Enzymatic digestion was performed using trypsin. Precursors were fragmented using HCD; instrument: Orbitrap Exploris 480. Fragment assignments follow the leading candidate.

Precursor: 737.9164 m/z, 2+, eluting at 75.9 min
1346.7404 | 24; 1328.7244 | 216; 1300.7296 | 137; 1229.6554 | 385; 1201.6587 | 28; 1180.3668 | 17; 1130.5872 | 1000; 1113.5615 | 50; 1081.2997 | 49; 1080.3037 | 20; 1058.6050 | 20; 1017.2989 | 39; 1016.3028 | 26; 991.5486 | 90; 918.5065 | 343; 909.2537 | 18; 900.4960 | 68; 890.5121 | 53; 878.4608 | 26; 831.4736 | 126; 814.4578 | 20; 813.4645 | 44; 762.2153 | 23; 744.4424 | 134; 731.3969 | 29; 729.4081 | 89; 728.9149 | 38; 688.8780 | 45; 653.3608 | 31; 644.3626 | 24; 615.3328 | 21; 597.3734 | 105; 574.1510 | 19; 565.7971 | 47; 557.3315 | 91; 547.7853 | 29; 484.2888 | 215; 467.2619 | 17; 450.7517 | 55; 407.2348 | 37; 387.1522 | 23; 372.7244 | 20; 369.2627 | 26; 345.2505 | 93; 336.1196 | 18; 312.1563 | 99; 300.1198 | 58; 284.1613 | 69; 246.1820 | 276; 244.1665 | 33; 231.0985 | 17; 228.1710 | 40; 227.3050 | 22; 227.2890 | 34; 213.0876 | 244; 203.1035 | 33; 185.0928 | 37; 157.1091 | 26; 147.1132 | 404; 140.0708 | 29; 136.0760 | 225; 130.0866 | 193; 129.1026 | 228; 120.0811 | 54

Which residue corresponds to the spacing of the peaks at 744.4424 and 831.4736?
The spacing of 87.0312 matches serine (S), whose residue mass is 87.0320.

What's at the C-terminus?
Lysine, i.e. K.

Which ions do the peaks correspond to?
immonium F (120.0811); y1-H2O (129.1026); y1-NH3 (130.0866); y1 (147.1132); internal-SP (185.0928); internal-PD (213.0876); y2-H2O (228.1710); y2 (246.1820); internal-SPD (300.1198); internal-PDV (312.1563); y3 (345.2505); b3 (369.2627); b6^2 (372.7244); internal-SSPD (387.1522); b7-H2O^2 (407.2348); b8-H2O^2 (450.7517); b4-NH3 (467.2619); b4 (484.2888); y5 (557.3315); b10^2 (565.7971); b5 (597.3734); b11^2 (615.3328); y6 (644.3626); p-H2O^2 (728.9149); p-NH3^2 (729.4081); y7 (731.3969); b6 (744.4424); b7-H2O (813.4645); b7 (831.4736); y8 (878.4608); a8 (890.5121); b8-H2O (900.4960); b8 (918.5065); y9 (991.5486); b10-NH3 (1113.5615); b10 (1130.5872); y11-H2O (1201.6587); b11 (1229.6554); y12-H2O (1300.7296); b12 (1328.7244)

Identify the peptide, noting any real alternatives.
RVIDLFSSPDVVK - 0.99

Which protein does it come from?
Small ribosomal subunit protein uS10z/uS10x (RPS20A, P49200), residues 92 to 104; it is shared, with other genes numbering 4.

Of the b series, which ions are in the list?
b3, b4, b5, b6, b7, b8, b10, b11 and b12.

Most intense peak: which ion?
The peak at m/z 1130.5872 is assigned to b10, which represents the first 10 residues (RVIDLFSSPD), charge 1+.

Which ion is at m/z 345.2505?
At m/z 345.2505: y3, corresponding to the last 3 residues (VVK), charge 1+.